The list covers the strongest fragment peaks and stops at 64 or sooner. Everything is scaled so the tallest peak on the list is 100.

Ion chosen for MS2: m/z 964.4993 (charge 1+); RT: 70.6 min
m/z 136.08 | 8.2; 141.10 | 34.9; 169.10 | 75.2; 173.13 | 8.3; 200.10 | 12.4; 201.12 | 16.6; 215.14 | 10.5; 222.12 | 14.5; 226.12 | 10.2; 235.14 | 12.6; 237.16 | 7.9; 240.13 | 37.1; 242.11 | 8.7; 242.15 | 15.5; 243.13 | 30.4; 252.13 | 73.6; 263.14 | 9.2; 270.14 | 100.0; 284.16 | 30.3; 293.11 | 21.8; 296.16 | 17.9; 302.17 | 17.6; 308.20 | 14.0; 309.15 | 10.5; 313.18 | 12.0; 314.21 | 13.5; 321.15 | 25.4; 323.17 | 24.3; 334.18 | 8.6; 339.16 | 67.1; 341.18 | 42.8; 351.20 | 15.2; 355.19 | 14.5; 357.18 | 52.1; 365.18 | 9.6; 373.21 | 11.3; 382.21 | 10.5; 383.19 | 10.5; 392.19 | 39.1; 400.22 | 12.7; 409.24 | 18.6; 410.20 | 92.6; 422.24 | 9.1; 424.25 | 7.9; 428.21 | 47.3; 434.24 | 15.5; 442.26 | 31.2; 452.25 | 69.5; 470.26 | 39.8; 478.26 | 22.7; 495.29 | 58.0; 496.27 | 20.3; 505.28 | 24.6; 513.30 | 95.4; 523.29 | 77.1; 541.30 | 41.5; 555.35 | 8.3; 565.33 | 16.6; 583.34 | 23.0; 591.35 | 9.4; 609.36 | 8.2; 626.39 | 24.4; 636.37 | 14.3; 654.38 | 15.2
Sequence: APATSILEY
How sure: 0.99
Not ruled out: n/a
PTMs: none
Precursor mass error: +0.7 ppm
Explained intensity: 59%
Source protein: KH domain-containing RNA-binding protein QKI (QKI, Q96PU8)
Residues: 295-303
Residues the ladder does not order: A1-P2, E8-Y9
Assigned peaks: 136.08 [imm. Y], 141.10 [a2], 169.10 [b2], 240.13 [b3], 252.13 [int. PAT-18], 270.14 [int. PAT], 284.16 [int. TSI-18], 293.11 [y2-18], 302.17 [int. TSI], 313.18 [a4], 314.21 [int. SIL], 323.17 [b4-18], 341.18 [b4], 357.18 [int. PATS], 373.21 [int. ATSI], 400.22 [a5], 410.20 [b5-18], 428.21 [b5], 470.26 [int. PATSI], 513.30 [a6], 523.29 [b6-18], 541.30 [b6], 583.34 [int. PATSIL], 626.39 [a7], 636.37 [b7-18], 654.38 [b7]

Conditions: Sample details: organism: Homo sapiens infected with Mycobacterium bovis BCG; strain: THP-1; material: macrophage-like cells (PMA-differentiated); treatment: infection with BCG-GFP; extract: HLA class I-bound peptides (W6/32 immunoprecipitation); fraction: pooled odd HPLC fractions. Protease treatment was omitted before the peptides were measured. The instrument was Orbitrap Fusion Lumos.